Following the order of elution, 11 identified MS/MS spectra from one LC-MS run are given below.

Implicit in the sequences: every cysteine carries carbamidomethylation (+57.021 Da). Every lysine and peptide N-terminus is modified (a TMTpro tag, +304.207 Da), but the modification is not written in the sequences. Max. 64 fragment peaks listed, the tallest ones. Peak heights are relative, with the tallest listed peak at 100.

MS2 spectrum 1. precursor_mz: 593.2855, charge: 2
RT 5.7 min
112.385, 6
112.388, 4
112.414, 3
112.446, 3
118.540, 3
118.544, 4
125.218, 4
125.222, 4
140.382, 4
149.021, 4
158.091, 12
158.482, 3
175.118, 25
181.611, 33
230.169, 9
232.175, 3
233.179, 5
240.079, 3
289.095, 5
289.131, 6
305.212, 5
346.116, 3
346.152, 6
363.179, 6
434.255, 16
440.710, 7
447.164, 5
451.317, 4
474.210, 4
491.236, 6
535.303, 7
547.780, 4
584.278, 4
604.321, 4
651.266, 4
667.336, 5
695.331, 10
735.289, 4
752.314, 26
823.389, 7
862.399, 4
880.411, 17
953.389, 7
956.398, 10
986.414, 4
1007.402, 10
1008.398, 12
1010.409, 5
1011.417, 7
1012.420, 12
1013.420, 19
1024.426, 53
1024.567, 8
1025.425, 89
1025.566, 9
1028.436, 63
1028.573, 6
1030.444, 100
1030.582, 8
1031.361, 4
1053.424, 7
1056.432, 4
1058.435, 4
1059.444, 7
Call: ETCQGMR (secure)
Modifications: only the fixed ones
Source protein: DNA-directed RNA polymerase II subunit RPB2 (POLR2B, P30876)
Protein's organism: Homo sapiens
Measured neutral mass: 1184.556 Da
Residues the ladder does not order: none
Fragment assignments: y1 175.12, y3 363.18, y4 491.24, y5 651.27, y6 752.31, b1 434.26, b2 535.30, b3 695.33, b4 823.39, b5 880.41, y1-NH3 158.09, y2-NH3 289.13, y3-NH3 346.15, y4-NH3 474.21, y6-NH3 735.29, b5-H2O 862.40, a3 667.34, prec-H2O(2+) 584.28, internal CQG 346.12, internal TCQG 447.16, cleaved tag 305.21

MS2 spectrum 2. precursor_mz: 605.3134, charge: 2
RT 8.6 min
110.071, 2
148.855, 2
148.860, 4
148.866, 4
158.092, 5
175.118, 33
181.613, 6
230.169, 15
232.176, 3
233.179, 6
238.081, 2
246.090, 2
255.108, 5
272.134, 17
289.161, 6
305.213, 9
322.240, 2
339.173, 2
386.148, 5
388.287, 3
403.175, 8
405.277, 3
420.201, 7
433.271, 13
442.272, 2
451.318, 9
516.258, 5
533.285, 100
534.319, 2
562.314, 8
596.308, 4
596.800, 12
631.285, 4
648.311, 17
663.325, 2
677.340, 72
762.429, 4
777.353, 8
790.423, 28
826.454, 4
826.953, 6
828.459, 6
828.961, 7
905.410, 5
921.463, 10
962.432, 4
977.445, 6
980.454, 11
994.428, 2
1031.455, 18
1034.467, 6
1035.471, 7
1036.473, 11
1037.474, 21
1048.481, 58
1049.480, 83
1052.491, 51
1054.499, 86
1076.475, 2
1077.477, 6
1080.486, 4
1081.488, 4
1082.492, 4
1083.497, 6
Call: QEDIMNR (secure)
Modifications: only the fixed ones
Source protein: Nuclear pore complex protein Nup88 (NUP88, Q99567)
Protein's organism: Homo sapiens
Measured neutral mass: 1208.612 Da
Residues the ladder does not order: none
Fragment assignments: y1 175.12, y2 289.16, y3 420.20, y4 533.29, y5 648.31, y6 777.35, b1 433.27, b2 562.31, b3 677.34, b4 790.42, b5 921.46, y1-NH3 158.09, y2-NH3 272.13, y3-NH3 403.18, y4-NH3 516.26, y5-NH3 631.29, a1 405.28, a2 534.32, a4 762.43, prec-H2O(2+) 596.31, prec-NH3(2+) 596.80, internal MN 246.09, cleaved tag 305.21

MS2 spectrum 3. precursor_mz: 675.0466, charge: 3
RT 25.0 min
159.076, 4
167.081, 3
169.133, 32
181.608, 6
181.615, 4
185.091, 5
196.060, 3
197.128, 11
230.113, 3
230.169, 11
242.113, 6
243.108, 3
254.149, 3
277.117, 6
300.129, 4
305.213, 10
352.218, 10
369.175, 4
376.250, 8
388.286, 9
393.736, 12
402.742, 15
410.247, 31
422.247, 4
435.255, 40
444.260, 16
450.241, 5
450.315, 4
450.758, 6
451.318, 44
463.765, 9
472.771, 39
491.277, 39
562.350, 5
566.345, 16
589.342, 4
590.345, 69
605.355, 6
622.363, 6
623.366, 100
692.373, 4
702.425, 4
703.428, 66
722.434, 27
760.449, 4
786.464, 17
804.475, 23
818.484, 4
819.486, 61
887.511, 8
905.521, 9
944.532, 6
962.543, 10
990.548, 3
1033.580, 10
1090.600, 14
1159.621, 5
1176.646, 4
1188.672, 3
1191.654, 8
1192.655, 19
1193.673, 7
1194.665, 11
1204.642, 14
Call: ADVLTTGAGNPVGDK (secure)
Modifications: only the fixed ones
Source protein: Catalase (CAT, P04040)
Protein's organism: Homo sapiens
Measured neutral mass: 2022.118 Da
Residues the ladder does not order: none
Fragment assignments: y1 451.32, y2 566.35, y3 623.37, y4 722.43, y5 819.49, y5(2+) 410.25, y7 990.55, b1 376.25, b2 491.28, b3 590.35, b4 703.43, b5 804.48, b6 905.52, b7 962.54, b8 1033.58, b9 1090.60, b10 1204.64, y3-H2O 605.36, b5-H2O 786.46, b6-H2O 887.51, b7-H2O 944.53, a3 562.35, a10 1176.65, internal TG 159.08, internal PV-CO 169.13, internal PV 197.13, internal TGA 230.11, internal AGN 243.11, internal PVG 254.15, internal GAGN 300.13, internal PVGD 369.18, cleaved tag 305.21

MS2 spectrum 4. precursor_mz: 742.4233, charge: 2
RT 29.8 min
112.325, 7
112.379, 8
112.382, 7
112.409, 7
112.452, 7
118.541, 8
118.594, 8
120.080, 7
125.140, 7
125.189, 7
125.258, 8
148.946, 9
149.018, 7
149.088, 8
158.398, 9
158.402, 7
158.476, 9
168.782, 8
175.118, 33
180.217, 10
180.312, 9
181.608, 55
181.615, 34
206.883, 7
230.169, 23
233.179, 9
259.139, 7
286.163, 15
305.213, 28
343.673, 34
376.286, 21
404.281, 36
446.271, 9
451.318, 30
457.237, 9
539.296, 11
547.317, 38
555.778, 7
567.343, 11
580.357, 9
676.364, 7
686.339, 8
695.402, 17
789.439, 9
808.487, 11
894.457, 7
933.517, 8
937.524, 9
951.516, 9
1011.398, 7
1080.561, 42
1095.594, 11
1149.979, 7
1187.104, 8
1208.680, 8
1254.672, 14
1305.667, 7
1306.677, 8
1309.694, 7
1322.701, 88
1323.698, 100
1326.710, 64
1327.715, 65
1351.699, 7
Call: VYQLETGLTR (secure)
Modifications: only the fixed ones
Source protein: Chondroitin sulfate N-acetylgalactosaminyltransferase 1 (CSGALNACT1, Q8TDX6)
Protein's organism: Homo sapiens
Measured neutral mass: 1482.832 Da
Residues the ladder does not order: none
Fragment assignments: y1 175.12, y4 446.27, y5 547.32, y6 676.36, y7 789.44, y9 1080.56, b1 404.28, b2 567.34, b3 695.40, b4 808.49, b5 937.52, b7 1095.59, b8 1208.68, y2-NH3 259.14, a1 376.29, cleaved tag 305.21

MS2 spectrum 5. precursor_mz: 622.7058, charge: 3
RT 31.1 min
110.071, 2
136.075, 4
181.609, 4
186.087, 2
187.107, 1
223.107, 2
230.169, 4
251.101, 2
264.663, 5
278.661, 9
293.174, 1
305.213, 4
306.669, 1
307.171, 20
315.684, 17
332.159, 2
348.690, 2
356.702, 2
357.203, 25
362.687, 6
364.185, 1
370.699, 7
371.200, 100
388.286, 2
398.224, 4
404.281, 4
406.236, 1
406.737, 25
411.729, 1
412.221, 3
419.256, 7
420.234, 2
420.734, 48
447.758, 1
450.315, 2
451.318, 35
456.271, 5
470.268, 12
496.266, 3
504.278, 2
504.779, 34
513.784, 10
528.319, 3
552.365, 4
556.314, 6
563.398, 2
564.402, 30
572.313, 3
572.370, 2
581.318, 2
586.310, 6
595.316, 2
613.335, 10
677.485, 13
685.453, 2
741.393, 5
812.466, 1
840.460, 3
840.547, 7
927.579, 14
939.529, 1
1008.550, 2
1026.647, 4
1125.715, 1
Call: NHGQVVSYLLK (secure)
Modifications: only the fixed ones
Source protein: Ankyrin repeat domain-containing protein 40 (ANKRD40, Q6AI12)
Protein's organism: Homo sapiens
Measured neutral mass: 1865.096 Da
Residues the ladder does not order: none
Fragment assignments: y1 451.32, y2 564.40, y3 677.49, y4 840.55, y5 927.58, y6 1026.65, y7 1125.72, b1 419.26, b2 556.31, b2(2+) 278.66, b3 613.34, b3(2+) 307.17, b4 741.39, b4(2+) 371.20, b5 840.46, b5(2+) 420.73, b6 939.53, b6(2+) 470.27, b7(2+) 513.78, b8(2+) 595.32, b4-NH3(2+) 362.69, b5-H2O(2+) 411.73, b5-NH3(2+) 412.22, b7-H2O 1008.55, b7-H2O(2+) 504.78, b8-H2O(2+) 586.31, a2 528.32, a5 812.47, internal GQ 186.09, internal VS 187.11, internal SY-CO 223.11, internal SY 251.10, internal SYL 364.19, H immonium 110.07, Y immonium 136.08, cleaved tag 305.21

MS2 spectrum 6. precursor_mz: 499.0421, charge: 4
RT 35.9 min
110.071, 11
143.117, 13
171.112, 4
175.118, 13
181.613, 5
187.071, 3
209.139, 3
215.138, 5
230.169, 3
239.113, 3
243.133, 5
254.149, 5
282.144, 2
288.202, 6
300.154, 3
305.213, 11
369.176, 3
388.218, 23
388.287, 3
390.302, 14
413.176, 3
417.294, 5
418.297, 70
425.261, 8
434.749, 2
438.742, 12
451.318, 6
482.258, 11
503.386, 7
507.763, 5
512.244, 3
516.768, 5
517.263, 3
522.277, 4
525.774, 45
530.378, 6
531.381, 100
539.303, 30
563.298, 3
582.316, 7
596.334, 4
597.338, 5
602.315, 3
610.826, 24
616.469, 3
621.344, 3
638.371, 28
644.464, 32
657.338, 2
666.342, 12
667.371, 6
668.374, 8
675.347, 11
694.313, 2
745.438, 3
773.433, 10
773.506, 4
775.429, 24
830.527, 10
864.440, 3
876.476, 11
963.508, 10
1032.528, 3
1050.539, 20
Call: LLLEGISSTHVNHLR (secure)
Modifications: only the fixed ones
Source protein: Endophilin-B2 (SH3GLB2, Q9NR46)
Protein's organism: Homo sapiens
Measured neutral mass: 1992.139 Da
Residues the ladder does not order: none
Fragment assignments: y1 175.12, y2 288.20, y3 425.26, y4 539.30, y5 638.37, y6 775.43, y6(2+) 388.22, y7 876.48, y7(2+) 438.74, y8 963.51, y8(2+) 482.26, y9 1050.54, y9(2+) 525.77, y10(2+) 582.32, y11(2+) 610.83, y12(2+) 675.35, b1 418.30, b2 531.38, b3 644.46, b4 773.51, b5 830.53, y4-NH3 522.28, y5-NH3 621.34, y9-H2O 1032.53, y9-H2O(2+) 516.77, y9-NH3(2+) 517.26, y11-NH3(2+) 602.32, y12-H2O(2+) 666.34, a1 390.30, a2 503.39, a3 616.47, internal GI-CO 143.12, internal GI 171.11, internal EG 187.07, internal LE-CO 215.14, internal TH 239.11, internal LE 243.13, internal LEG-H2O 282.14, internal LEG 300.15, internal SSTH 413.18, H immonium 110.07, cleaved tag 305.21

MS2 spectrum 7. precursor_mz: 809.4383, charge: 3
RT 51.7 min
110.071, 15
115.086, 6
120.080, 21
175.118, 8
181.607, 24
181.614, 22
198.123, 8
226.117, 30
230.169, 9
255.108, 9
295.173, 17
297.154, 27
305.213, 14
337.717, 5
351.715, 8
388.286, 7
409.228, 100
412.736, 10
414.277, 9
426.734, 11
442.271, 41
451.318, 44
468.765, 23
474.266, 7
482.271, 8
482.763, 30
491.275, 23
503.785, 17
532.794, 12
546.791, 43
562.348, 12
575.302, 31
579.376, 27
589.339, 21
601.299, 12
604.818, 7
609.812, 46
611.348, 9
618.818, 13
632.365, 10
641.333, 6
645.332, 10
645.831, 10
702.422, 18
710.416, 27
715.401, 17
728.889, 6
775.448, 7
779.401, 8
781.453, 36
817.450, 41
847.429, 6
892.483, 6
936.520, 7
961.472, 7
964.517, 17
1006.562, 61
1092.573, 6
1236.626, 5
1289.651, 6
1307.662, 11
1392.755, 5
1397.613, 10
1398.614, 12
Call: HFLDFQGSAIPQAMQK (secure)
Modifications: only the fixed ones
Source protein: Prostaglandin reductase 3 (PTGR3, Q8N4Q0)
Protein's organism: Homo sapiens
Measured neutral mass: 2425.293 Da
Residues the ladder does not order: P11-Q12
Fragment assignments: y1 451.32, y2 579.38, y3 710.42, y4 781.45, y6 1006.56, y6(2+) 503.79, b1 442.27, b2 589.34, b2(2+) 295.17, b3 702.42, b3(2+) 351.72, b4 817.45, b4(2+) 409.23, b5 964.52, b5(2+) 482.76, b6 1092.57, b6(2+) 546.79, b7(2+) 575.30, b8 1236.63, b8(2+) 618.82, b9 1307.66, y2-NH3 562.35, y5-NH3 892.48, b8-H2O(2+) 609.81, b9-H2O 1289.65, b9-H2O(2+) 645.33, a1 414.28, a5 936.52, internal PQ-CO 198.12, internal PQ 226.12, internal PQA 297.15, H immonium 110.07, F immonium 120.08, cleaved tag 305.21, b9-H2O(2+) M+1 645.83

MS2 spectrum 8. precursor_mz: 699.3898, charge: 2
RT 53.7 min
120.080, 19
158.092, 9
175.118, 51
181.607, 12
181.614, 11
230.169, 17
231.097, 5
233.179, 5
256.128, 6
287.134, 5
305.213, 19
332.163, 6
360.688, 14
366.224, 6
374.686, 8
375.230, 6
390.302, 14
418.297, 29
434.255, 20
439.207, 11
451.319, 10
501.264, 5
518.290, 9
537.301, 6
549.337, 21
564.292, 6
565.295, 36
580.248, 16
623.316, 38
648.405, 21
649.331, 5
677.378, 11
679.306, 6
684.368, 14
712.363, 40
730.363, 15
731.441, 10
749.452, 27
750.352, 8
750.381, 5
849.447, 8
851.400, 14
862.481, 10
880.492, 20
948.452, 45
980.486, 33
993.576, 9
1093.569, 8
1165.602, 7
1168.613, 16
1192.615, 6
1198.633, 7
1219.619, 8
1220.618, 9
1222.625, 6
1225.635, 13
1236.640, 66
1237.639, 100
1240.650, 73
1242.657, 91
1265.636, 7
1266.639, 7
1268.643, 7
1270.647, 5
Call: LMVTMLTER (secure)
Modifications: only the fixed ones
Source protein: Liprin-alpha-3 (PPFIA3, O75145)
Protein's organism: Homo sapiens
Measured neutral mass: 1396.765 Da
Residues the ladder does not order: T7-E8
Fragment assignments: y1 175.12, y4 518.29, y5 649.33, y6 750.38, y7 849.45, y8 980.49, b1 418.30, b2 549.34, b3 648.41, b4 749.45, b5 880.49, b6 993.58, y1-NH3 158.09, y2-NH3 287.13, y4-NH3 501.26, b4-H2O 731.44, b5-H2O 862.48, a1 390.30, internal MVT 332.16, cleaved tag 305.21

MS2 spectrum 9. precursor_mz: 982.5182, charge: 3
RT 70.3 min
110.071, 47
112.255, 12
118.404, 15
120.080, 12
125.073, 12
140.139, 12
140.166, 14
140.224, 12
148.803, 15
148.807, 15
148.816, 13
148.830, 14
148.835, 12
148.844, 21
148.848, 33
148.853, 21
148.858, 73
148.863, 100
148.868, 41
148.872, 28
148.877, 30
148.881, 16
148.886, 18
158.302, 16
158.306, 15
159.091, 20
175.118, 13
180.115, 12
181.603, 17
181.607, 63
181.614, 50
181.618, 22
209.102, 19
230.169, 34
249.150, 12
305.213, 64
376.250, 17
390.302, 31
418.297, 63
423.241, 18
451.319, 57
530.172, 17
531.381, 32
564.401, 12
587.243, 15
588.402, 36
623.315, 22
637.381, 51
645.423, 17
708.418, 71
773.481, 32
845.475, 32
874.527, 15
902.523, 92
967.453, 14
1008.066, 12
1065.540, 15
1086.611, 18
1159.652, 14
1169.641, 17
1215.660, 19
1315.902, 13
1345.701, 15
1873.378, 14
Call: LLGGQEPSTWDELGEALHAGEK (secure)
Modifications: only the fixed ones
Measured neutral mass: 2944.533 Da
Residues the ladder does not order: P7-S8, T9-L13, G14-L17, G20-E21
Fragment assignments: y1 451.32, y3 637.38, y4 708.42, y5 845.48, y5(2+) 423.24, y9 1215.66, b1 418.30, b2 531.38, b3 588.40, b4 645.42, b5 773.48, b6 902.52, b8 1086.61, b9-H2O 1169.64, a1 390.30, a6 874.53, internal PSTWD 587.24, H immonium 110.07, W immonium 159.09, cleaved tag 305.21

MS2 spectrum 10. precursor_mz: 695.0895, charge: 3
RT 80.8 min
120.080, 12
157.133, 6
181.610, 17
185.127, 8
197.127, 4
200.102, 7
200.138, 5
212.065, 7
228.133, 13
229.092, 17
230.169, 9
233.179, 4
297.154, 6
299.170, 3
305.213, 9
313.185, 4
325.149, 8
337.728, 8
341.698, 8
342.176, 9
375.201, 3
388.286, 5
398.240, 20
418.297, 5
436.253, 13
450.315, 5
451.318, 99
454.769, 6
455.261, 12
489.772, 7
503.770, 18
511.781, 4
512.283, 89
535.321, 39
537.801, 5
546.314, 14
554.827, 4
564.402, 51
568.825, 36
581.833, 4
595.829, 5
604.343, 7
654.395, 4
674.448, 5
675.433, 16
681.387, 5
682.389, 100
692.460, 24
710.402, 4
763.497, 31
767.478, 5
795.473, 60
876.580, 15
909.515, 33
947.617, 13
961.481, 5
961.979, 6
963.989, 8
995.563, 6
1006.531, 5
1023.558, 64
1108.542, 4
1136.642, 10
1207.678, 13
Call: MVFINNIALAQIK (secure)
Modifications: only the fixed ones
Source protein: Leucine-rich PPR motif-containing protein, mitochondrial (LRPPRC, P42704)
Protein's organism: Homo sapiens
Measured neutral mass: 2082.247 Da
Residues the ladder does not order: none
Fragment assignments: y1 451.32, y2 564.40, y3 692.46, y4 763.50, y5 876.58, y6 947.62, b1 436.25, b2 535.32, b3 682.39, b4 795.47, b5 909.52, b6 1023.56, b7 1136.64, b8 1207.68, y3-H2O 674.45, y3-NH3 675.43, b6-NH3 1006.53, a3 654.40, a4 767.48, a6 995.56, internal IA-CO 157.13, internal IA 185.13, internal AQ 200.10, internal IN-CO 200.14, internal IN 228.13, internal NN 229.09, internal NIA 299.17, internal LAQ 313.19, internal INN 342.18, internal FIN 375.20, internal INNI 455.26, F immonium 120.08, cleaved tag 305.21

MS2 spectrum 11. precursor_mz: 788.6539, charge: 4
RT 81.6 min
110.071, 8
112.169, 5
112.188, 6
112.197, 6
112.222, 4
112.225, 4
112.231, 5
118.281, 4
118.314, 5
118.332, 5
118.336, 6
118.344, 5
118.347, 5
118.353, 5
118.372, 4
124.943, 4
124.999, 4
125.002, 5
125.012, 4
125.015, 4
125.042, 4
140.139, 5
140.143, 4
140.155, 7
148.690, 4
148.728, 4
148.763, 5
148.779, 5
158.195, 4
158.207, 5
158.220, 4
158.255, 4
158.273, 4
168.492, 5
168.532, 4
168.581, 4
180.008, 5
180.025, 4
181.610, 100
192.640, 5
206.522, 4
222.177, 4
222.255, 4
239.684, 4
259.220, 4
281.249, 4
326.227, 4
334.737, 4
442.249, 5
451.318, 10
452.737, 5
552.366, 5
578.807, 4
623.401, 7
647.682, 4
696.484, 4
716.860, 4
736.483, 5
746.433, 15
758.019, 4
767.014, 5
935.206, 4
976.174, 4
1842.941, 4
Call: EAGLAHLCEFIEDCEHTVLATK (probable)
Modifications: only the fixed ones
Source protein: Coatomer subunit gamma-2 (COPG2, Q9UBF2)
Protein's organism: Homo sapiens
Measured neutral mass: 3150.586 Da
Residues the ladder does not order: E1-A5, L7-C8, E9-F10, I11-V18
Fragment assignments: y1 451.32, y2 552.37, y3 623.40, y4 736.48, b5 746.43, b6(2+) 442.25, b8(2+) 578.81, b10(2+) 716.86, H immonium 110.07

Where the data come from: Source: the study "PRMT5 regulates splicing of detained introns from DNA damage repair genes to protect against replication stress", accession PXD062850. organism=Homo sapiens. The sample: material: Merkel cell carcinoma cells. Proteins were subjected to digestion with trypsin. The peptide ions were fragmented by HCD; the mass spectrometer was Orbitrap Eclipse.